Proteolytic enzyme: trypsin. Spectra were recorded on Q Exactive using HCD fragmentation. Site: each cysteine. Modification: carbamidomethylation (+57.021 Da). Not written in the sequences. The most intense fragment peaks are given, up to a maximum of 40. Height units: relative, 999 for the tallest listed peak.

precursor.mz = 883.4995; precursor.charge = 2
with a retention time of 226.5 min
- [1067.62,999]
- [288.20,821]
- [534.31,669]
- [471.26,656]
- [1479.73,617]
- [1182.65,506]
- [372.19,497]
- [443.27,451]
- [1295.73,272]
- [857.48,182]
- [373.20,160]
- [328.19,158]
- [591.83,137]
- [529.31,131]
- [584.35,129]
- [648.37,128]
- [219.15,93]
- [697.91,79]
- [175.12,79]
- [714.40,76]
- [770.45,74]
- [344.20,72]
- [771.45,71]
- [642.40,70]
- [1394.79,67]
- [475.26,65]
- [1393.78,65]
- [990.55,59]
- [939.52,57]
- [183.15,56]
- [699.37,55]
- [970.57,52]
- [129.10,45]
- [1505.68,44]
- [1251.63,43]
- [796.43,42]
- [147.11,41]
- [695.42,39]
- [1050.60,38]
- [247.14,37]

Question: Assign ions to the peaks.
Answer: 129.10 (y(1)-18), 147.11 (y(1)), 219.15 (internal FV-28), 247.14 (internal FV), 328.19 (internal VLD), 344.20 (a(3)), 372.19 (b(3)), 373.20 (y(3)), 443.27 (a(4)), 471.26 (b(4)), 475.26 (internal FVLD), 529.31 (y(4)), 534.31 (y(9)(2+)), 584.35 (b(5)), 591.83 (y(10)(2+)), 642.40 (y(5)), 648.37 (y(11)(2+)), 695.42 (internal PLSQIR), 697.91 (y(12)(2+)), 699.37 (b(6)), 770.45 (y(6)), 796.43 (b(7)), 857.48 (y(7)), 970.57 (y(8)), 1050.60 (y(9)-17), 1067.62 (y(9)), 1182.65 (y(10)), 1295.73 (y(11)), 1393.78 (b(12)), 1394.79 (b(12) M+1)

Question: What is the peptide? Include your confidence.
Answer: [-17.0265]-QLFVLDPLSQIRPEK
Certainty: confident

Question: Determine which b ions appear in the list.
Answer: b3, b4, b5, b6, b7 and b12.

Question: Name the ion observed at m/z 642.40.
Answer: m/z 642.40 is y(5): the last 5 residues (IRPEK), charge 1+.

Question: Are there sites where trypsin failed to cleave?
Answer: Missed cleavages: none.